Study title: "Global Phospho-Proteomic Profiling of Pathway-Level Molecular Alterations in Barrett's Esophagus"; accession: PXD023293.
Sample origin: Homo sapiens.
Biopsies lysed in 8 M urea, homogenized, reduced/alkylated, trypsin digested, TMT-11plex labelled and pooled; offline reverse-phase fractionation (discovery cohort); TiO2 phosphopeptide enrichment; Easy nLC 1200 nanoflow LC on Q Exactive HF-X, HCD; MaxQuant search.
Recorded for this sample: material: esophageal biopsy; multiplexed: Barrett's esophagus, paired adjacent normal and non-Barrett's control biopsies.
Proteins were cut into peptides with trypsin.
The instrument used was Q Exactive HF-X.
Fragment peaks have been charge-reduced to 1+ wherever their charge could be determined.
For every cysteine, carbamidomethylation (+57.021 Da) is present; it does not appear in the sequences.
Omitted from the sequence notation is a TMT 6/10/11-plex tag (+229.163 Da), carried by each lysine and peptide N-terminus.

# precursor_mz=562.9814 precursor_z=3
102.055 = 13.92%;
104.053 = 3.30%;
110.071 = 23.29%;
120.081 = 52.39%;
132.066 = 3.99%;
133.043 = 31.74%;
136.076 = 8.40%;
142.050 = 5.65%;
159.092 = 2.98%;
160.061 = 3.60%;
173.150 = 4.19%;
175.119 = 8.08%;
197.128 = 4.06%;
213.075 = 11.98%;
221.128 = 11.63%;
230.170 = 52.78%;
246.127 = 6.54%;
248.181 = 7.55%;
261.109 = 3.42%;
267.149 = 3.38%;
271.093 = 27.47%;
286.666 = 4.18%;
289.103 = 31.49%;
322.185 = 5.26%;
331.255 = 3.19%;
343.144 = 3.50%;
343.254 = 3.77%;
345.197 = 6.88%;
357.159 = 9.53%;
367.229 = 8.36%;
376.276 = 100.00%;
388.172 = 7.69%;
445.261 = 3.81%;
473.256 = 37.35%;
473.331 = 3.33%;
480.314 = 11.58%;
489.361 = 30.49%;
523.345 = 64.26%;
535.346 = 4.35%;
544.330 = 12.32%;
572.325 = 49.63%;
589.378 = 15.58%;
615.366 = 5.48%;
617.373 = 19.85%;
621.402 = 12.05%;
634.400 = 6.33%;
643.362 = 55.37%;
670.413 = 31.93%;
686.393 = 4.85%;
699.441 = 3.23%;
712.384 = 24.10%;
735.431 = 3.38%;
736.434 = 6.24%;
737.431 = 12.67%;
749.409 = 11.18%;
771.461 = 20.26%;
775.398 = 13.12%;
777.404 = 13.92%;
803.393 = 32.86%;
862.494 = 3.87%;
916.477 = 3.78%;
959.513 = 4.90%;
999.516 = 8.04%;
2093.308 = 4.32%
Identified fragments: y_1 at 376.276; y_2 at 523.345; b_4 at 643.362; cleaved tag at 230.170; F immonium at 120.081; b_3 at 572.325; b_2 at 473.256; b_5 at 803.393; y_3 at 670.413; C(cam) immonium at 133.043; y_4 at 771.461; a_5 at 775.398; a_3 at 544.330; b_7-H2O at 999.516; b_1 at 345.197; a_4 at 615.366; a_2 at 445.261; b_6 at 916.477
Assignment: DQVACLTFFK
Reliability: secure
Modified residues: only the fixed ones | Precursor mass error: +0.4 ppm | Matched intensity: 58% | Backbone bonds with an ion: 9 of 9 | Precursor neutral mass: 1685.922 Da | Residues the ladder does not order: none